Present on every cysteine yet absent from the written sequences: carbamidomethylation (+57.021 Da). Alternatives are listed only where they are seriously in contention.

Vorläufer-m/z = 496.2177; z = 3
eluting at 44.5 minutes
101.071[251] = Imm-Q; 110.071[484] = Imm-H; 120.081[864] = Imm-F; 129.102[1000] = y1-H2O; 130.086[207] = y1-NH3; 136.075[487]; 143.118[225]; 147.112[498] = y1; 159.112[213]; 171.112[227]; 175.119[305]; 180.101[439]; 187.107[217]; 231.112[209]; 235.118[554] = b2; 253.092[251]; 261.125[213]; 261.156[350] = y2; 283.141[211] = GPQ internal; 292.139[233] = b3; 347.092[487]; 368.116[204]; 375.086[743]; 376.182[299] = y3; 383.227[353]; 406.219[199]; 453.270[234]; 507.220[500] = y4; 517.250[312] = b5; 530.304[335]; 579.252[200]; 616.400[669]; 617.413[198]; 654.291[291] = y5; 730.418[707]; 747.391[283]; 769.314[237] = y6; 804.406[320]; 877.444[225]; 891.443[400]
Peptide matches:
#1 HPGPQSNDFMDNK (confidence 99%)
Calculated mass: 1485.6307 Da
Bonds covered: 9 of 12
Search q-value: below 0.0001
Precursor neutral mass: 1485.631 Da
Order not fixed by the main ion series: H1-P2, P4-Q5, S6-N7

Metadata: A ground-truth metaproteomics dataset built to benchmark statistical methods for differential protein abundance. Six microbes were grown in biological quadruplicate under one or two conditions (temperature, light, medium, or closely related strains) and their peptides were mixed at defined ratios into three background matrices (mouse feces, sterile corn root, gnotobiotic mouse feces), giving 13 mixes of different complexity in quadruplicate; pure cultures were also measured. The protease used was trypsin. Fragmentation by HCD; spectra measured on Orbitrap Exploris 480.